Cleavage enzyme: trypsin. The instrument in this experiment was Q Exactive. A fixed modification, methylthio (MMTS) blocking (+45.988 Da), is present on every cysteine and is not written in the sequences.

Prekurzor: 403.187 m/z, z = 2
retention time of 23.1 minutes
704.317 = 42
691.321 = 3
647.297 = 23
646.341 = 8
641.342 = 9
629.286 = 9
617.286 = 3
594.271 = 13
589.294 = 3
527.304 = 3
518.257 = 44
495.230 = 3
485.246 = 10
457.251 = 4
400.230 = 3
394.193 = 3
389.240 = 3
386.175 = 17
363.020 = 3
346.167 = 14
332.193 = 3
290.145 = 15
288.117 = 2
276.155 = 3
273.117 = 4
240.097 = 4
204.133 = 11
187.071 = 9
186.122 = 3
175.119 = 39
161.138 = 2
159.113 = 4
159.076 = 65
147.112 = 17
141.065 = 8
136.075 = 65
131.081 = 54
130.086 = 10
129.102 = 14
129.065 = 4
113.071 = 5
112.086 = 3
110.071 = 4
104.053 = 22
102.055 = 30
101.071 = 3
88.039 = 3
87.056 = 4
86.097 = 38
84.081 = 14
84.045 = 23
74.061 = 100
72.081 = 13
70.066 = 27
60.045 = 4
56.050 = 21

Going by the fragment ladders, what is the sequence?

In neutral form, the 2+ precursor at m/z 403.187 has a mass of 804.359 Da.

y ladder, read from the C-terminal end, beginning with water plus a proton (19.018):
y1 175.119: +156.101 = R
y2 290.145: +115.026 = D
y4 518.257: +228.112 = a mass that would fit D + L/I, or E + V, or M + P
y5 647.297: +129.040 = E
y6 704.317: +57.020 = G
Interval from the last y ion to the full peptide (MH+): 101.05 = T

b ions, from the N-terminus, starting at a proton (1.007):
b2 159.076: +158.069 = a mass that would fit A + S, or G + T
b3 288.117: +129.041 = E

That gives TGE(228.112 Da)DR; these steps do not settle the rest.

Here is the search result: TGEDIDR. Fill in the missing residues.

228.112 Da is DI, whose residues add up to 228.111.
Its calculated mass is 804.361 Da, and the precursor gives 804.359.

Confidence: 0.99
Fragment ions: a1 = 74.061, b2 = 159.076, a2 = 131.081, y4 = 518.257, y6 = 704.317, y1 = 175.119, Imm-L/I = 86.097, Imm-E = 102.055, Imm-E-H2O = 84.045, y5 = 647.297, y2 = 290.145, int. GE = 187.071, y5-H2O = 629.286, b2-H2O = 141.065, y2-NH3 = 273.117, Imm-D = 88.039, Imm-R-NH3 = 112.086, b3 = 288.117